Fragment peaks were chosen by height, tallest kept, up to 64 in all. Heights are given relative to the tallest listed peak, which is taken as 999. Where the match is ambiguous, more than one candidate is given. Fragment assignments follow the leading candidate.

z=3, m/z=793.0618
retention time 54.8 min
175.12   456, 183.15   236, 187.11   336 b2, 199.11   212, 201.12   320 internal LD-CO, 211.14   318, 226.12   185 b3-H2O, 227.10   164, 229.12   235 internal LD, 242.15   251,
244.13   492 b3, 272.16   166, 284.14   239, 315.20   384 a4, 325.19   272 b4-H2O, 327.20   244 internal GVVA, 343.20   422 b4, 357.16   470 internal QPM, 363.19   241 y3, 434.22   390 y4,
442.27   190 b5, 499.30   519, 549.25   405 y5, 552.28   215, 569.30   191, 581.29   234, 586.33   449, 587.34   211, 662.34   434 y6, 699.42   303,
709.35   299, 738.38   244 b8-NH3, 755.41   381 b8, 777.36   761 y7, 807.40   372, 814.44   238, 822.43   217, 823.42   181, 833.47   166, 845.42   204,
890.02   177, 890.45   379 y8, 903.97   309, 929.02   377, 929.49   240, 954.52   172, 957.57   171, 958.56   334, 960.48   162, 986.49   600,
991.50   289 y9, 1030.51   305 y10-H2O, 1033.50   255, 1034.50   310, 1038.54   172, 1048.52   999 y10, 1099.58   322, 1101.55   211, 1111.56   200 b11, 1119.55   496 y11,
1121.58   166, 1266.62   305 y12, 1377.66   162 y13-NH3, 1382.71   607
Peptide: SVGVVANQPMQFAGTLDIDASEK [high]
Modified residues: none
Elemental formula: C102H165N27O36S
Calculated mass: 2376.1631 Da
Precursor mass error: +0.2 ppm
Matched intensity: 48%
Bond coverage: 15 of 22
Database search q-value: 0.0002
Neutral mass: 2376.164 Da
Probably co-isolated: GGPSTGLPTKTEQADLLQAMFGR [z=3] - 175.12 (y1), 581.29 (y5), 709.35 (y6), 822.43 (y7), 1121.58 (y10)

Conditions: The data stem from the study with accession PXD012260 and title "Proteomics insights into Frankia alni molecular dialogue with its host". Sample from Frankia alni ACN14a. Recorded for this sample: strain: ACN14a. Digest: trypsin. The instrument in this experiment was Q Exactive.